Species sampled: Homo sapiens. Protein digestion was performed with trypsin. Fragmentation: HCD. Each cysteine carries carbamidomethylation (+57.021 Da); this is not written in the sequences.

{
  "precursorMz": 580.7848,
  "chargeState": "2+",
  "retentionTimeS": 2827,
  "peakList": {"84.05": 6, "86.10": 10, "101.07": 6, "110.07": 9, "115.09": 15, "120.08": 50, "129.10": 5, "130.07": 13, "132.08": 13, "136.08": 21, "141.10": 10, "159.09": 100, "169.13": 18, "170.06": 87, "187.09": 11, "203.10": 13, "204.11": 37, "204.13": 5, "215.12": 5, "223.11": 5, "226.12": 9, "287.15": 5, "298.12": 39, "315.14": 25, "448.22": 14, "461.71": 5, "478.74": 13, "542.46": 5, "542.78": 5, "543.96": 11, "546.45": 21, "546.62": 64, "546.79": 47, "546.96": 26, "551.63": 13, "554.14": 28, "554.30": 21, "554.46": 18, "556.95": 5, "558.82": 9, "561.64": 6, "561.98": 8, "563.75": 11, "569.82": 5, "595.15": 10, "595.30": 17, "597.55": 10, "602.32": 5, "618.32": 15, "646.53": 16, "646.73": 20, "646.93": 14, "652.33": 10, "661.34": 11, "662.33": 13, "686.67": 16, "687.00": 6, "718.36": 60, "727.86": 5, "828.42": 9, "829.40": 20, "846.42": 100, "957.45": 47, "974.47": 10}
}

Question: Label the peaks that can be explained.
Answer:
* 223.11 = y2 +GF
* 448.22 = y4 +PQ
* 661.34 = y6 +GR
* 718.36 = y7 +G
* 846.42 = y8 +Q
* 974.47 = y9 +Q
* 315.14 = b2 +WQ
* 829.40 = y8-NH3
* 957.45 = y9-NH3
* 298.12 = b2-NH3
* 287.15 = a2
* 84.05 = immonium Q-NH3
* 101.07 = immonium Q
* 120.08 = immonium F
* 159.09 = immonium W

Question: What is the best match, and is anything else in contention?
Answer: WQQGGRPQGF
Confidence: 99%

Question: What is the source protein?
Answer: Polyadenylate-binding protein 4 (PABPC4, Q13310), residues 437 to 446.

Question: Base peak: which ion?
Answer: Ion y8 is the peak at m/z 846.42: the last 8 residues (QGGRPQGF), charge 1+.